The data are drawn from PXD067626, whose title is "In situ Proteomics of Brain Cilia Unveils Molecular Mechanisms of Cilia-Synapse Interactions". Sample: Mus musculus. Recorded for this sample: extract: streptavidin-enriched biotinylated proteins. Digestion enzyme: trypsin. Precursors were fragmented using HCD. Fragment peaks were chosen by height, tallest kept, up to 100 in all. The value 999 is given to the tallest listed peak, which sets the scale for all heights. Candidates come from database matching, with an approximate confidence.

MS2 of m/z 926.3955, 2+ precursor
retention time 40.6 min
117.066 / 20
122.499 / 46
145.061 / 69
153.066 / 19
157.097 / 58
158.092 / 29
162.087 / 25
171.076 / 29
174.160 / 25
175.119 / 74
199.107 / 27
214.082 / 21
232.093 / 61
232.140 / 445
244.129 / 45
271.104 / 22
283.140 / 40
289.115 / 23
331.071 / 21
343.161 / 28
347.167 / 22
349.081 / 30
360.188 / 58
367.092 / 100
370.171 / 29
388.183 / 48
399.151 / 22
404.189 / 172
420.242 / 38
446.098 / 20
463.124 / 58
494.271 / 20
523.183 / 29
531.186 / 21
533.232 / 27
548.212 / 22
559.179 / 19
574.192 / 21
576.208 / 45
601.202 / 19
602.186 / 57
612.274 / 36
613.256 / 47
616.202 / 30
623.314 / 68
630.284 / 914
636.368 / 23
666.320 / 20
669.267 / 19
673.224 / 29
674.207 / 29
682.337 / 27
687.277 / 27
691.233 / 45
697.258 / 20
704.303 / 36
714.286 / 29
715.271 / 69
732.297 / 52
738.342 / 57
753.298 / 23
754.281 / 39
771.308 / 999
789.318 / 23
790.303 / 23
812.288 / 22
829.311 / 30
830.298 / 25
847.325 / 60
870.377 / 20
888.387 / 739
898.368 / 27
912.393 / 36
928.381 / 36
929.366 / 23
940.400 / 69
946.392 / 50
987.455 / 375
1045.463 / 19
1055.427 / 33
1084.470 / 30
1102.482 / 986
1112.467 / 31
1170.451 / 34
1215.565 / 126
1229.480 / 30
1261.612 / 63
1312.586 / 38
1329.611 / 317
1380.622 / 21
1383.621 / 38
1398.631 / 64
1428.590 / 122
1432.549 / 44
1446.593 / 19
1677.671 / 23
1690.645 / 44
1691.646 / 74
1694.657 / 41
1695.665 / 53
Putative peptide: [TMTpro]-DFDDDSDDEATFR (prob. 0.90)
PTMs: a TMTpro tag on the N-terminus; Elemental formula: C71[13C]7H111N17[15N]2O33; Theoretical neutral mass: 1850.7767 Da; Precursor mass error: -0.1 ppm; Matched intensity: 7%; Bond coverage: 8 of 12; From protein: Poly(A) binding protein, cytoplasmic 1-like 2A (Pabpc1l2a, A0ABA7IW68); Protein positions: 217-229; Observed mass: 1850.776 Da; Residues the ladder does not order: F2-D3, S6-D7, A10-F12
Peak annotations: 158.092 = y1-NH3; 175.119 = y1; 420.242 = b1; 494.271 = y4; 623.314 = y5; 682.337 = b3; 738.342 = y6; 912.393 = b5; 940.400 = y8; 1055.427 = y9; 1170.451 = y10; 1229.480 = b8; 1432.549 = y12; 1677.671 = b12